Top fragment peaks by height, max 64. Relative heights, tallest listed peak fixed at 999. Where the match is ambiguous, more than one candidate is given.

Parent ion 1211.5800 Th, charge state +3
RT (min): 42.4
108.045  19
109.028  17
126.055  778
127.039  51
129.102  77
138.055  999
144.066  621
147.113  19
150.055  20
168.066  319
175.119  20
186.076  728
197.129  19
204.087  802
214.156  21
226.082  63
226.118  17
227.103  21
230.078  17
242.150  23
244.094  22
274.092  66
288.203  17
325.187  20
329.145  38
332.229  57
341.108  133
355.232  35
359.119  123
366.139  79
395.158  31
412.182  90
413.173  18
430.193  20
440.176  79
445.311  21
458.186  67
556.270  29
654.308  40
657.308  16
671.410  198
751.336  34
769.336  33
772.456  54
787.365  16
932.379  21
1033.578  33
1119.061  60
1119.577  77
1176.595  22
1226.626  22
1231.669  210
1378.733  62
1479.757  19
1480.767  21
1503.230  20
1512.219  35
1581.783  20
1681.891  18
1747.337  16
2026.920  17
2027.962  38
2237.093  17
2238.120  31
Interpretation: [Acetyl]-HGDASTENDVLTNPISEETTTFPTGGFTPEIGKK (0.90)
Precursor mass error: +0.4 ppm
Matched intensity: 13%
Backbone bonds with an ion: 12 of 33
From protein: Sperm equatorial segment protein 1 (SPESP1, Q6UW49)
Species: Homo sapiens
Observed mass: 3631.718 Da
Order taken from the database: H1-L11, T12-N13, P14-E18, P23-T24, G25-F27, P29-E30, G32-K33
Matched peaks:
m/z 147.113: y1
m/z 332.229: y3
m/z 445.311: y4
m/z 671.410: y6
m/z 772.456: y7
m/z 1033.578: y10
m/z 1231.669: y12
m/z 1378.733: y13
m/z 1479.757: y14
m/z 1681.891: y16
m/z 2237.093: y21
m/z 1119.061: y21²⁺
m/z 1226.626: y23²⁺
m/z 129.102: y1-H2O
m/z 1503.230: y28-NH3²⁺
m/z 1480.767: y14 M+1

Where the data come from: The sample derives from Homo sapiens. Experimental condition: material: ejaculated spermatozoa. The method of fragmentation was HCD.